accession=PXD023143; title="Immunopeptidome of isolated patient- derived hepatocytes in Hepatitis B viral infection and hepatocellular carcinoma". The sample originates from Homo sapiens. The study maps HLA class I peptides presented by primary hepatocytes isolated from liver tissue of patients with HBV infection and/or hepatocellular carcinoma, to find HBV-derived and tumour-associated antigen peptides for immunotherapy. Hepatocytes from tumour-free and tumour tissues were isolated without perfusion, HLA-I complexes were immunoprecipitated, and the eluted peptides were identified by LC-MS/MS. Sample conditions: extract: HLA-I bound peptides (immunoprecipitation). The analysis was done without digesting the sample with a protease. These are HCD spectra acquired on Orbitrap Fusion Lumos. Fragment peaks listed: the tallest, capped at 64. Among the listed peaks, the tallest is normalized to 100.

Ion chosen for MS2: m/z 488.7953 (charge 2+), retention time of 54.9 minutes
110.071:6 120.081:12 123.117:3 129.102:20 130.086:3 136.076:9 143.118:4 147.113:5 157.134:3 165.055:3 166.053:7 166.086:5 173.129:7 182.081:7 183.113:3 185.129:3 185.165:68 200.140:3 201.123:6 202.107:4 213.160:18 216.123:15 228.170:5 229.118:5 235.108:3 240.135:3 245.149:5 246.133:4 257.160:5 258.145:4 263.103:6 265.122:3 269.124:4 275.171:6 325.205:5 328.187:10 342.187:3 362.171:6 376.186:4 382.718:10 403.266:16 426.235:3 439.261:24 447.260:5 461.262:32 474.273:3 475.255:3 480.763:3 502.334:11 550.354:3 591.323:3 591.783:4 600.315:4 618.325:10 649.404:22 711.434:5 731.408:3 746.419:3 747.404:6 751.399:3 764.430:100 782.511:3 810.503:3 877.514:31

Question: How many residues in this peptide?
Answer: The peptide has 8 residues.

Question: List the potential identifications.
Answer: VLDFVKQK (confidence 99%)

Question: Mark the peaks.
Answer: 120.081 is F immonium | 129.102 is y1-H2O+ | 130.086 is y1-NH3+ | 147.113 is y1+ | 185.165 is a2+ | 201.123 is int(LD-CO) | 213.160 is b2+ | 228.170 is int(VK) | 229.118 is int(LD) | 235.108 is int(DF-CO) | 257.160 is y2-H2O+ | 258.145 is y2-NH3+ | 263.103 is int(DF) | 275.171 is y2+ | 325.205 is y5++ | 328.187 is b3+ | 362.171 is int(DFV) | 376.186 is int(LDF) | 382.718 is y6++ | 403.266 is y3+ | 439.261 is y7++ | 447.260 is a4+ | 475.255 is b4+ | 502.334 is y4+ | 649.404 is y5+ | 746.419 is y6-H2O+ | 747.404 is y6-NH3+ | 764.430 is y6+ | 877.514 is y7+

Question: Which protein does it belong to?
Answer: DISP complex protein LRCH3 (LRCH3, Q96II8), residues 505 to 512.

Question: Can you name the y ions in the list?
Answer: y1, y2, y3, y4, y5, y6 and y7.

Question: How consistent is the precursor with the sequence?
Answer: Theoretical m/z 488.7949; mass error +0.7 ppm.

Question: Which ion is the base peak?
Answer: m/z 764.430 is labelled y6+, which refers to the last 6 residues (DFVKQK), charge 1+.